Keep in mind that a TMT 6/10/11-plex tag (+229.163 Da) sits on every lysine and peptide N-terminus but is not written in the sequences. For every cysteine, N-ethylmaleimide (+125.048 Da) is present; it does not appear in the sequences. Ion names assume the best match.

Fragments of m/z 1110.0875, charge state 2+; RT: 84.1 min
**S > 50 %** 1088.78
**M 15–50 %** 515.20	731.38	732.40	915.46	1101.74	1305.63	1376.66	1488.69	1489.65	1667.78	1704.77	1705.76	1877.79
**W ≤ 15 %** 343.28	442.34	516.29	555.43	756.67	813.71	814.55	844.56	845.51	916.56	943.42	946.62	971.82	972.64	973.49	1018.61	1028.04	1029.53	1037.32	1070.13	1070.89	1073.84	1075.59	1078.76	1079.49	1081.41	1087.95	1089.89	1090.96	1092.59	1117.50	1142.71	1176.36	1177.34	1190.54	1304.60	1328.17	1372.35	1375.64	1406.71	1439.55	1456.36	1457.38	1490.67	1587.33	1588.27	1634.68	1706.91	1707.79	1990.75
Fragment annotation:
mz,ion
1029.53,y(9)+
1304.60,y(12)+
1375.64,y(13)+
1488.69,y(14)+
343.28,b(1)+
731.38,b(5)+
915.46,b(7)+
972.64,b(8)+
1190.54,b(10)+
1406.71,b(12)+
1075.59,a(9)+
515.20,b(3)+ or y(4)+
1704.77,y(16)+ or b(15)+
732.40,b(5)+ M+1
916.56,b(7)+ M+1
1489.65,y(14)+ M+1
Plausible peptides:
1. IGDTDLAGMSSEQVAQVLR, 0.99
Calculated mass: 2218.1466 Da
Error: +6.2 ppm
Backbone bonds with an ion: 7 of 18
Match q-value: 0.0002
Species: Mus musculus

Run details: The specimen is from Mus musculus. Enzyme: trypsin. The instrument in this experiment was LTQ Orbitrap Velos; ions were fragmented by CID. MS2 resolution: low (0.5 m/z tolerance).